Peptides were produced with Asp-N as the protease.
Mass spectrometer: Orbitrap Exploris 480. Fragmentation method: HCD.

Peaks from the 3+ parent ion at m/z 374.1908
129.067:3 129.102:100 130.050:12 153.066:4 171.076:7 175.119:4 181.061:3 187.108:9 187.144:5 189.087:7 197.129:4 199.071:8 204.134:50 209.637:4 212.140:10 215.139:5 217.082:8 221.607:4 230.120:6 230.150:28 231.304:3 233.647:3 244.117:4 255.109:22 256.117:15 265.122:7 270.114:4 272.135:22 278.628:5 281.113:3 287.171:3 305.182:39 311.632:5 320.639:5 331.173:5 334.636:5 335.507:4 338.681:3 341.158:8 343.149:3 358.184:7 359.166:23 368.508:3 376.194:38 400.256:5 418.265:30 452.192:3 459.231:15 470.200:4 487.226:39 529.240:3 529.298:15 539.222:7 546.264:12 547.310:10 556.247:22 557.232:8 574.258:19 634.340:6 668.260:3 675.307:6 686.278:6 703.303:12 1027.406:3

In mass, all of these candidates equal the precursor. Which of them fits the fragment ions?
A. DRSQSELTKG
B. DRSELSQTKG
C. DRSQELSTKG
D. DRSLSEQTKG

Choice A (DRSQSELTKG).

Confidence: confident
Assignments: y2-NH3 (187.108); int. LT-CO (187.144); int. SE-CO (189.087); int. LT-H2O (197.129); int. SE-H2O (199.071); y2 (204.134); y4++ (209.637); int. TK-H2O (212.140); int. LT (215.139); int. SE (217.082); int. TK (230.150); b4++ (244.117); b2-NH3 (255.109); b2 (272.135); b5-H2O++ (278.628); y3-H2O (287.171); y3 (305.182); a3 (331.173); b3-H2O (341.158); b6-H2O++ (343.149); b3 (359.166); y4-H2O (400.256); y4 (418.265); a4 (459.231); b4-NH3 (470.200); b4 (487.226); y5-H2O (529.298); a5 (546.264); y5 (547.310); b5-H2O (556.247); b5-NH3 (557.232); b5 (574.258); y6 (634.340); a6 (675.307); b6-NH3 (686.278); b6 (703.303)